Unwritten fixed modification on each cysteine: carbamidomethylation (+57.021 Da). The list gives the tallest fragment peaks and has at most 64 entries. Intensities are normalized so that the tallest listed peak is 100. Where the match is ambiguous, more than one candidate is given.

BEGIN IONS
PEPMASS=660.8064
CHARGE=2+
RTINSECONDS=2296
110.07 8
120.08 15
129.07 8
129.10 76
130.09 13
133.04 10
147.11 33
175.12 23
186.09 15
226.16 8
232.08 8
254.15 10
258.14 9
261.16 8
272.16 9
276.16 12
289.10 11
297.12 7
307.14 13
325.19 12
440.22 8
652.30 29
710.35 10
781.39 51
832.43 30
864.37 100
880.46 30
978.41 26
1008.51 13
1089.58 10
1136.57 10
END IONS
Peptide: LGTANPDFNDEK 99%
Chemical formula: C56H85N15O22
Calculated mass: 1319.5994 Da
Intensity explained: 58%
Peaks accounted for:
  147.11 y1
  276.16 y2
  652.30 y5
  864.37 y7
  978.41 y8
  272.16 b3
  129.10 y1-18
  130.09 y1-17
  258.14 y2-18
  254.15 b3-18
  325.19 b4-18
  186.09 int AN
  120.08 immonium F

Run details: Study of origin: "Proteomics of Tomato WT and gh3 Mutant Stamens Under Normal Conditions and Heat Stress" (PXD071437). organism=Solanum lycopersicum. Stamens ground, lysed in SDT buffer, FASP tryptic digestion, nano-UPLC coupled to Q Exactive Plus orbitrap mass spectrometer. Experimental condition: strain: Micro-Tom; material: stamens from 10 mm floral buds. The protease here was trypsin.